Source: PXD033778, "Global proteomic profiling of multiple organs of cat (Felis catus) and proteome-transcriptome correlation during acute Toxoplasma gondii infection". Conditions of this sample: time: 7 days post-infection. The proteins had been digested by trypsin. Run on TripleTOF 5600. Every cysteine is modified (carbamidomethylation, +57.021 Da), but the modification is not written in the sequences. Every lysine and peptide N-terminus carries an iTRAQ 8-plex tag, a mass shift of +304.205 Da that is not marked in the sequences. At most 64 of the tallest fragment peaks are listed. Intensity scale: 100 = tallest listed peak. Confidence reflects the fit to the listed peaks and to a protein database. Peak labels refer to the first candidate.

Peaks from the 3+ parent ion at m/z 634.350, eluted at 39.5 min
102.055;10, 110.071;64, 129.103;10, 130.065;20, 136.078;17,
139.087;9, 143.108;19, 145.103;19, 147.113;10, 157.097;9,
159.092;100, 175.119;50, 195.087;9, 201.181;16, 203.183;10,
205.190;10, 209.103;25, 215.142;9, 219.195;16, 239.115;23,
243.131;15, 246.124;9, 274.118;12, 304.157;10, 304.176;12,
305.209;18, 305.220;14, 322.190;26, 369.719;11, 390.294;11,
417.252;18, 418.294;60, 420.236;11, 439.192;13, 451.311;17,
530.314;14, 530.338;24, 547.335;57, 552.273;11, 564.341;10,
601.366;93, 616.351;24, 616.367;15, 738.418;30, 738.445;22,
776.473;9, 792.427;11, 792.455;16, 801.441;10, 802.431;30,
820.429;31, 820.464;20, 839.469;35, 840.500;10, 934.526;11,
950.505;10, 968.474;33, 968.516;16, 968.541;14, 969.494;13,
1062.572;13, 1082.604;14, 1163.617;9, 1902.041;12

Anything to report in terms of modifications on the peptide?
No, there is none to report.

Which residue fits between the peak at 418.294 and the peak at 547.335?
The spacing of 129.041 matches glutamate (E), whose residue mass is 129.043.

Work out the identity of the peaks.
175.119 [y1+]; 304.157 [y2+]; 417.252 [y3+]; 530.338 [y4+]; 601.366 [y5+]; 738.418 [y6+]; 369.719 [y6++]; 839.469 [y7+]; 420.236 [y7++]; 968.516 [y8+]; 418.294 [b1+]; 547.335 [b2+]; 820.464 [b4+]; 1062.572 [b6+]; 1163.617 [b7+]; 950.505 [y8-H2O+]; 616.367 [b3-H2O+]; 802.431 [b4-H2O+]; 390.294 [a1+]; 792.455 [a4+]; 209.103 [internal HA]; 239.115 [internal TH]; 243.131 [internal LE]; 246.124 [internal SW-CO]; 274.118 [internal SW]; 439.192 [internal ETHA]; 102.055 [immonium E]; 110.071 [immonium H]; 159.092 [immonium W]; 305.209 [whole tag]

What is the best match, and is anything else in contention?
#1 IESWLETHALLER (confidence 0.99)